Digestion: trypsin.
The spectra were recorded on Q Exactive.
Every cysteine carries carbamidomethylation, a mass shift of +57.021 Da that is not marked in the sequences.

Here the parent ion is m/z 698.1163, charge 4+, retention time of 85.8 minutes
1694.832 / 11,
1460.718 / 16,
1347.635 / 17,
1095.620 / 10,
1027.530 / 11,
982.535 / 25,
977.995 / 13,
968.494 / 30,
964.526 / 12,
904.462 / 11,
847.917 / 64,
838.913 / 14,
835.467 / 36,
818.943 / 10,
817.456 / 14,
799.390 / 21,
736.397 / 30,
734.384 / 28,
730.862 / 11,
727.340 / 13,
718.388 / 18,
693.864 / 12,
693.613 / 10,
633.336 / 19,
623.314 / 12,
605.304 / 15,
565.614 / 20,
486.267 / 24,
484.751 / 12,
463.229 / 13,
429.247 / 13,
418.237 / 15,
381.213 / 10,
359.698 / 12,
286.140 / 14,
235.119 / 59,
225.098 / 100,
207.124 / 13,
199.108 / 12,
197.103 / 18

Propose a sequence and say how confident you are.
HSPTLSLVFLPHLDYTPHTFGPNAK, very high, 99%

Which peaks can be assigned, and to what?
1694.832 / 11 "y15",
1460.718 / 16 "y13",
1347.635 / 17 "y12",
1095.620 / 10 "b10",
1027.530 / 11 "y18(2+)",
982.535 / 25 "b9",
977.995 / 13 "y17(2+)",
968.494 / 30 "y9",
964.526 / 12 "b9-H2O",
904.462 / 11 "y16(2+)",
847.917 / 64 "y15(2+)",
838.913 / 14 "y15-H2O(2+)",
835.467 / 36 "b8",
818.943 / 10 "none",
817.456 / 14 "b8-H2O",
799.390 / 21 "y14(2+)",
736.397 / 30 "b7",
734.384 / 28 "y7",
730.862 / 11 "y13(2+)",
727.340 / 13 "internal PHLDYT",
718.388 / 18 "b7-H2O",
693.864 / 12 "p-NH3(4+)",
693.613 / 10 "p-H2O(4+)",
633.336 / 19 "y6",
623.314 / 12 "b6",
605.304 / 15 "b6-H2O",
565.614 / 20 "y15(3+)",
486.267 / 24 "y5",
484.751 / 12 "y9(2+)",
463.229 / 13 "internal PHLD",
429.247 / 13 "y4",
418.237 / 15 "b8(2+)",
381.213 / 10 "none",
359.698 / 12 "b7-H2O(2+)",
286.140 / 14 "internal SPT",
235.119 / 59 "internal PH",
225.098 / 100 "b2",
207.124 / 13 "internal PH-CO",
199.108 / 12 "internal PT",
197.103 / 18 "a2"

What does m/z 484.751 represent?
At m/z 484.751 the ion is y9(2+), which denotes the last 9 residues (PHTFGPNAK), charge 2+.

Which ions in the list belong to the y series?
y4, y5, y6, y7, y9, y12, y13, y14, y15, y16, y17 and y18.

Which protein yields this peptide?
Type I phosphodiesterase/nucleotide pyrophosphatase family protein (MXAN_4303, Q1D4E5), residues 183 to 207.

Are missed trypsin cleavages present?
Count: 0.